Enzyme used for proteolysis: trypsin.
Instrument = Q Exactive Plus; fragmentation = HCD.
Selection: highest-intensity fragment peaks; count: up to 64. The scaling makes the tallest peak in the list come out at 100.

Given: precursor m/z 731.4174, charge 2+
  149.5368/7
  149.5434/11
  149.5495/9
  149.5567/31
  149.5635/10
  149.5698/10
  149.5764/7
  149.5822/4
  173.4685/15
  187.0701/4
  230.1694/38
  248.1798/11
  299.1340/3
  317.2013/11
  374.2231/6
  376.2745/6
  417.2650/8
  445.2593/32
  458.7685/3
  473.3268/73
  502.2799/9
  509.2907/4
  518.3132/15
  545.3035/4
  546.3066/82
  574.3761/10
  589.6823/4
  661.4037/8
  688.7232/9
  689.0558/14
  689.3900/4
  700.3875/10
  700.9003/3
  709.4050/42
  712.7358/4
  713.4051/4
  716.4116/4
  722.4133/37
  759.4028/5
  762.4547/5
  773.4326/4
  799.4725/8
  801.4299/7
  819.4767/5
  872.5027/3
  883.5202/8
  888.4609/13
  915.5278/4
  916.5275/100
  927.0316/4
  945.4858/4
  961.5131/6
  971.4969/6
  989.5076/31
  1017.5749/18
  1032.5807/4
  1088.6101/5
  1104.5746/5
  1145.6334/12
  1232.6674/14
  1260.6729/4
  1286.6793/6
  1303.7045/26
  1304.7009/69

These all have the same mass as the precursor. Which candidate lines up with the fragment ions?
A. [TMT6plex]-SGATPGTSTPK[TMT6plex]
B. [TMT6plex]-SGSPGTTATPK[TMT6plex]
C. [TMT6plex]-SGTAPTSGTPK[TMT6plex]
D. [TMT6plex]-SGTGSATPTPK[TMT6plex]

Chosen: A ([TMT6plex]-SGATPGTSTPK[TMT6plex]).

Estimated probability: 0.99
Explained peaks: intact tag at 230.17, b1 at 317.20, b2 at 374.22, y1 at 376.27, a3 at 417.27, b3 at 445.26, y7++ at 458.77, y2 at 473.33, y8++ at 509.29, a4 at 518.31, b4 at 546.31, y3 at 574.38, y4 at 661.40, b6 at 700.39, precursor-H2O++ at 722.41, y5 at 762.45, a7 at 773.43, b7 at 801.43, y6 at 819.48, b8 at 888.46, y7 at 916.53, a9 at 961.51, b9-H2O at 971.50, b9 at 989.51, y8 at 1017.57, y9 at 1088.61, y10 at 1145.63